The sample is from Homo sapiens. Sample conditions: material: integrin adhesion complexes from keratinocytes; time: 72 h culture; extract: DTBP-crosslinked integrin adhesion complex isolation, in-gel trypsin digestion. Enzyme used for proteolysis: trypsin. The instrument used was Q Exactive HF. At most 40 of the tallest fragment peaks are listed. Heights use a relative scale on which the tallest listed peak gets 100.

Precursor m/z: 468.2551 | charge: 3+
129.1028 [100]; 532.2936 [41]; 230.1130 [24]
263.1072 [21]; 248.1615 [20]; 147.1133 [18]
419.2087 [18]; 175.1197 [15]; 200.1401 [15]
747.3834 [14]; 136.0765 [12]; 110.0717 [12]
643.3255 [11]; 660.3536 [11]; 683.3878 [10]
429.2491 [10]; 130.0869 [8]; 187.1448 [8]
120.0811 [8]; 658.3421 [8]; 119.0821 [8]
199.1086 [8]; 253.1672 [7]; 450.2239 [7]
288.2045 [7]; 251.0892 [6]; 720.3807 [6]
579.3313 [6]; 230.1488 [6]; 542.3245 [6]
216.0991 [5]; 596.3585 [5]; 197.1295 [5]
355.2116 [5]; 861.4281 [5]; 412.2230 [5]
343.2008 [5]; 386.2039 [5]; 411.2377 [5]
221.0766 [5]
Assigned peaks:
- y2-CH4SO, 199.1086
- b2, 200.1401
- y2, 263.1072
- int. TQI, 343.2008
- y3-CH4SO, 355.2116
- b4-H2O, 411.2377
- b4-NH3, 412.2230
- y3, 419.2087
- b4, 429.2491
- y4, 532.2936
- y5-NH3, 643.3255
- y5, 660.3536
- y6-CH4SO, 683.3878
- y6, 747.3834
- y7, 861.4281
Top hit: AKTQINSQLRPM[Oxidation]
Posterior probability: 80%
Runners-up: AKTQINSQLRP[Oxidation]M, 20%
The doubt is over which residue is modified.
Protein's organism: Homo sapiens; Precursor neutral mass: 1401.743 Da